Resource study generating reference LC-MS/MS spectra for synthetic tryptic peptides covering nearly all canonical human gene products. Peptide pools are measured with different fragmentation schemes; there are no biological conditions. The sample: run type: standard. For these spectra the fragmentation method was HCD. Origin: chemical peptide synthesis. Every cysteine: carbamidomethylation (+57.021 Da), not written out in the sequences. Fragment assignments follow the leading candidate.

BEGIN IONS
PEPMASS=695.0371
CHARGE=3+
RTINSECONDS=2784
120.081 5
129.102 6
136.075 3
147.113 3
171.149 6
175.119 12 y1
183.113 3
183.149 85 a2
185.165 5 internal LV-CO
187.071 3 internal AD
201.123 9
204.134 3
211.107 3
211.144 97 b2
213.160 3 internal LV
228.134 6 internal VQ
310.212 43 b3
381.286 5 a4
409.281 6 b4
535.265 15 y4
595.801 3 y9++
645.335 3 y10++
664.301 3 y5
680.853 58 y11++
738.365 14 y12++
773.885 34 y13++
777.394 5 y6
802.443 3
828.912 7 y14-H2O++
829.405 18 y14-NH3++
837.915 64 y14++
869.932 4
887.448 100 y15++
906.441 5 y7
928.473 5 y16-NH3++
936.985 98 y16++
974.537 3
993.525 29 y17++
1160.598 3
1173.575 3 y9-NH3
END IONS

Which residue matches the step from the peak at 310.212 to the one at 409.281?
Observed 99.069, residue mass 99.068, matched to valine (V).

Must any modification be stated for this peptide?
No modification to report.

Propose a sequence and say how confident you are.
PLVVQADAVQRELESCLR
Chance of being right: 0.99

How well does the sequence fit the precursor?
The theoretical m/z is 695.0370, which gives an error of +0.1 ppm.